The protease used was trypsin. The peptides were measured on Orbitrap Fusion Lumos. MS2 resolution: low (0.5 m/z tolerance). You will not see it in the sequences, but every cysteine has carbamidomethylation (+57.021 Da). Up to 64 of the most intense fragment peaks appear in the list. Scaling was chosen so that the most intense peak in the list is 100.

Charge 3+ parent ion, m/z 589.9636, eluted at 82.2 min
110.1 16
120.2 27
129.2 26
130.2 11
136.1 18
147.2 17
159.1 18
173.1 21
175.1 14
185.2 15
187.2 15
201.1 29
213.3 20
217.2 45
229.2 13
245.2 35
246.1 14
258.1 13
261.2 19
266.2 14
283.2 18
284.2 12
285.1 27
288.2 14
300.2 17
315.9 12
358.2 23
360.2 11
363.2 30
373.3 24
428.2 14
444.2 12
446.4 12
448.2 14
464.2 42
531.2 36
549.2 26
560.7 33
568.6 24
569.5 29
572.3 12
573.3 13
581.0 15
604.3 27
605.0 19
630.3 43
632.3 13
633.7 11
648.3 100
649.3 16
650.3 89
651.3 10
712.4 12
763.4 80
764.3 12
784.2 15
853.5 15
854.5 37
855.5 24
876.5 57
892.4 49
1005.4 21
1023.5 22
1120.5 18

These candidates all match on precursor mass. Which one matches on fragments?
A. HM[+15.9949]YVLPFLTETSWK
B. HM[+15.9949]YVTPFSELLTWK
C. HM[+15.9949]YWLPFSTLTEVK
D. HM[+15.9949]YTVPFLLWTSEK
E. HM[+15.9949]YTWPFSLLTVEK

Option D: HM[+15.9949]YTVPFLLWTSEK.

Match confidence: confident
Annotated peaks:
- immonium H, 110.1
- immonium F, 120.2
- immonium Y, 136.1
- y1, 147.2
- immonium W, 159.1
- y2-H2O, 258.1
- b2, 285.1
- y3, 363.2
- b6^2, 373.3
- b3, 448.2
- y4, 464.2
- b4-H2O, 531.2
- b4, 549.2
- y9^2, 560.7
- b5-H2O, 630.3
- y5-H2O, 632.3
- b5, 648.3
- b5 13C, 649.3
- y5, 650.3
- y5 13C, 651.3
- y6, 763.4
- y6 13C, 764.3
- y7, 876.5
- b7, 892.4
- b8, 1005.4
- y8, 1023.5
- y9, 1120.5